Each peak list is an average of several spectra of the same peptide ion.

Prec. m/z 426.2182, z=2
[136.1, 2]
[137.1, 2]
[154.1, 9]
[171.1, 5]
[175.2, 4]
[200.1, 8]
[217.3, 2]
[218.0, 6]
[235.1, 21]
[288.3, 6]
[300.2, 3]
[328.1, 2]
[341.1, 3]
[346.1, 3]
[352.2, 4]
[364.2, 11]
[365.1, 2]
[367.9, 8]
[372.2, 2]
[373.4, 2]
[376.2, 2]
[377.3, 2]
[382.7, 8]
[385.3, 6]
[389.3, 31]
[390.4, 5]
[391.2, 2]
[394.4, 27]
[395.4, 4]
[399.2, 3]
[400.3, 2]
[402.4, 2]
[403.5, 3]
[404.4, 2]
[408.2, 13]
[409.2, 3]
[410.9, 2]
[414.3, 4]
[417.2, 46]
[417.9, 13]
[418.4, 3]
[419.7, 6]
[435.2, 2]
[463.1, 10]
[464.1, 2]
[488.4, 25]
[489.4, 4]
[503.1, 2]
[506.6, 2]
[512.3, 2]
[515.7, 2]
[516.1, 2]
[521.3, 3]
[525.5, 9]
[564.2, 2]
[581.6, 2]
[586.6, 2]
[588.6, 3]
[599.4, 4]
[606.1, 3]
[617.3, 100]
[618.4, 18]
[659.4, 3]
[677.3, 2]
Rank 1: SM(ox)EVTIR
How sure: 0.99
Also possible: none
Mods: oxidation on M2
Share of listed intensity explained: 62%
Cleavages seen: 6 of 6
Protein: Probable sphingolipid long chain base-responsive protein pil1 (pil1, O74960)
Residues: 71-77
Order not fixed by the main ion series: none
Assignments:
[136.1, 2] (none)
[137.1, 2] (none)
[154.1, 9] (none)
[171.1, 5] (none)
[175.2, 4] (y1)
[200.1, 8] (none)
[217.3, 2] (none)
[218.0, 6] (none)
[235.1, 21] (b2)
[288.3, 6] (y2)
[300.2, 3] (none)
[328.1, 2] (none)
[341.1, 3] (none)
[346.1, 3] (b3-H2O)
[352.2, 4] (none)
[364.2, 11] (b3)
[365.1, 2] (b3 isotope)
[367.9, 8] (none)
[372.2, 2] (none)
[373.4, 2] (none)
[376.2, 2] (none)
[377.3, 2] (none)
[382.7, 8] (y6++)
[385.3, 6] (none)
[389.3, 31] (y3)
[390.4, 5] (y3 isotope)
[391.2, 2] (none)
[394.4, 27] (none)
[395.4, 4] (none)
[399.2, 3] (none)
[400.3, 2] (none)
[402.4, 2] (none)
[403.5, 3] (none)
[404.4, 2] (none)
[408.2, 13] (none)
[409.2, 3] (none)
[410.9, 2] (none)
[414.3, 4] (none)
[417.2, 46] (prec-H2O++)
[417.9, 13] (none)
[418.4, 3] (none)
[419.7, 6] (none)
[435.2, 2] (a4)
[463.1, 10] (b4)
[464.1, 2] (b4 isotope)
[488.4, 25] (y4)
[489.4, 4] (y4 isotope)
[503.1, 2] (none)
[506.6, 2] (none)
[512.3, 2] (none)
[515.7, 2] (none)
[516.1, 2] (none)
[521.3, 3] (none)
[525.5, 9] (none)
[564.2, 2] (b5)
[581.6, 2] (none)
[586.6, 2] (none)
[588.6, 3] (none)
[599.4, 4] (y5-H2O)
[606.1, 3] (none)
[617.3, 100] (y5)
[618.4, 18] (y5 isotope)
[659.4, 3] (b6-H2O)
[677.3, 2] (none)

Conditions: The specimen is from Schizosaccharomyces pombe. Acquired with CID fragmentation. Expect fragment mass errors of up to 0.5 m/z.